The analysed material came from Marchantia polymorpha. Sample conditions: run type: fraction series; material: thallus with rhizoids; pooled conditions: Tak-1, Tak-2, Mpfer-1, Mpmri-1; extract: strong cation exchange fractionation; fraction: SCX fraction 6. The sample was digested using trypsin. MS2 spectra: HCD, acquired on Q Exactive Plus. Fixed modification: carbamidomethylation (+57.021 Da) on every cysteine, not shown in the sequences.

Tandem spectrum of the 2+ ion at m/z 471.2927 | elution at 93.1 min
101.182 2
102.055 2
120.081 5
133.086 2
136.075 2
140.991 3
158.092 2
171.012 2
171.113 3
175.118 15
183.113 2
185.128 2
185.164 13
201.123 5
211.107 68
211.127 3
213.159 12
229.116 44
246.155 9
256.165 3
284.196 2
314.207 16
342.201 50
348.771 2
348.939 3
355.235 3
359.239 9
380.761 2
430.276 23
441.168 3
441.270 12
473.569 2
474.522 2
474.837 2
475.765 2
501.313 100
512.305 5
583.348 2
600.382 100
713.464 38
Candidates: {"(ac)-SVLVAALAR": "very strong"}
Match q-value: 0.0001
Protein match: Rho GDP-dissociation inhibitor 1 (MARPO_0021s0134, A0A2R6XDU2)
Location: 2-10
Organism: Marchantia polymorpha
Measured neutral mass: 940.571 Da
Fragment assignments: a1 = 102.055; y1-NH3 = 158.092; internal VA = 171.113; y1 = 175.118; internal AL = 185.128; internal VL-CO = 185.164; a2 = 201.123; b2-H2O = 211.107; internal VL = 213.159; b2 = 229.116; y2 = 246.155; internal AAL = 256.165; internal LVA = 284.196; a3 = 314.207; b3 = 342.201; internal LVAA = 355.235; y3 = 359.239; y4 = 430.276; b4 = 441.270; y5 = 501.313; b5 = 512.305; b6 = 583.348; y6 = 600.382; y7 = 713.464